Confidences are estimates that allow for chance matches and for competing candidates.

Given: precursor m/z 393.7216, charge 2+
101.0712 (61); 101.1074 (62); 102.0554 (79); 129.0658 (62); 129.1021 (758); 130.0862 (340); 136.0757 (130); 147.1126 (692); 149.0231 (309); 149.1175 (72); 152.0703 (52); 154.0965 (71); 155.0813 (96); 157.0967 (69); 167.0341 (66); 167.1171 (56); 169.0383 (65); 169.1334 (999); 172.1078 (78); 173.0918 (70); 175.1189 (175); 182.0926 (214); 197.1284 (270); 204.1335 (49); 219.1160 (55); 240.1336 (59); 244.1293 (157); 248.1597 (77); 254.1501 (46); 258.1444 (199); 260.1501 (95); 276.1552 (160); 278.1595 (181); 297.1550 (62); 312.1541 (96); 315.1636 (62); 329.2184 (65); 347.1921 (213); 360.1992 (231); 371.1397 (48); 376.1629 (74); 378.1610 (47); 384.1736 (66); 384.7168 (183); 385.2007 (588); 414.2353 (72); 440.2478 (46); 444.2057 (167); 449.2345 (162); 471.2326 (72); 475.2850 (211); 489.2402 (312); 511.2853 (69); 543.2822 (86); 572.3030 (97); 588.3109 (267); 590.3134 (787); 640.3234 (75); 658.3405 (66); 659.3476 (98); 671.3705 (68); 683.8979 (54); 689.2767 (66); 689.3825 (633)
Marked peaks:
y1 +K	147.1126
y2 +E	276.1552
y3 +A	347.1921
y4 +K	475.2850
y5 +D	590.3134
y6 +V	689.3825
b2 +PV	197.1284
b3 +D	312.1541
b4 +K	440.2478
b5 +A	511.2853
b6 +E	640.3234
y1-H2O	129.1021
y1-NH3	130.0862
y2-H2O	258.1444
y5-H2O	572.3030
y6-H2O	671.3705
a2	169.1334
precursor-H2O++	384.7168
internal-DK	244.1293
internal-DKA	315.1636
internal-VDKA	414.2353
internal-DKAE	444.2057
imm. K	101.1074
imm. E	102.0554
Suggested sequence: PVDKAEK [high]
Mods: none
Theoretical neutral mass: 785.4283 Da
Precursor mass error: +0.4 ppm
Matched intensity: 59%
Cleavages seen: 6 of 6
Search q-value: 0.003

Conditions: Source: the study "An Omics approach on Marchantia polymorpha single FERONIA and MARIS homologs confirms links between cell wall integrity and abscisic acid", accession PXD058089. Sample origin: Marchantia polymorpha. Experimental condition: run type: fraction series; material: thallus with rhizoids; pooled conditions: Tak-1, Tak-2, Mpfer-1, Mpmri-1; extract: strong cation exchange fractionation; fraction: SCX fraction 5. Protein digestion was performed with trypsin. Mass spectrometer: Q Exactive Plus. Fragmentation method: HCD.